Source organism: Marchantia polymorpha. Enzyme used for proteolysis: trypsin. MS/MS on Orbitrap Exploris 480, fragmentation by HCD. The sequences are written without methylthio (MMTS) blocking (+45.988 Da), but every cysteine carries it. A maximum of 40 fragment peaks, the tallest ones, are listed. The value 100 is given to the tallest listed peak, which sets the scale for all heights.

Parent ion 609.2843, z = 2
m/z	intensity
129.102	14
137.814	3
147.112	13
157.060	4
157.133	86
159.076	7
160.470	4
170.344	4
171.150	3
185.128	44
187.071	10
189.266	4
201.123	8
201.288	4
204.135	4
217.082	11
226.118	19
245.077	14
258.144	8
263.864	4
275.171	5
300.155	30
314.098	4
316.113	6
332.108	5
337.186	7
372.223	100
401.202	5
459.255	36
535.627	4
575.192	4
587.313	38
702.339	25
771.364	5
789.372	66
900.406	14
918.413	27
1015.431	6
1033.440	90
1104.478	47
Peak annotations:
mz,ion
147.112,y1
275.171,y2
372.223,y3
459.255,y4
587.313,y6
702.339,y7
789.372,y8
918.413,y9
1033.440,y10
1104.478,y11
185.128,b2
300.155,b3
129.102,y1-H2O
258.144,y2-NH3
771.364,y8-H2O
900.406,y9-H2O
1015.431,y10-H2O
157.133,a2
159.076,AS internal
187.071,AD internal
217.082,ES internal
226.118,PQ internal
245.077,DE internal
314.098,DES-H2O internal
316.113,ADE internal
332.108,DES internal
Plausible peptides:
1. LADESDGASPQK	firm
Mods: none
Molecular formula: C49H80N14O22
Theoretical neutral mass: 1216.5572 Da
Cleavages seen: 10 of 11
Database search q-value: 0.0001
Precursor neutral mass: 1216.554 Da
Order not shown by the fragments: G7-A8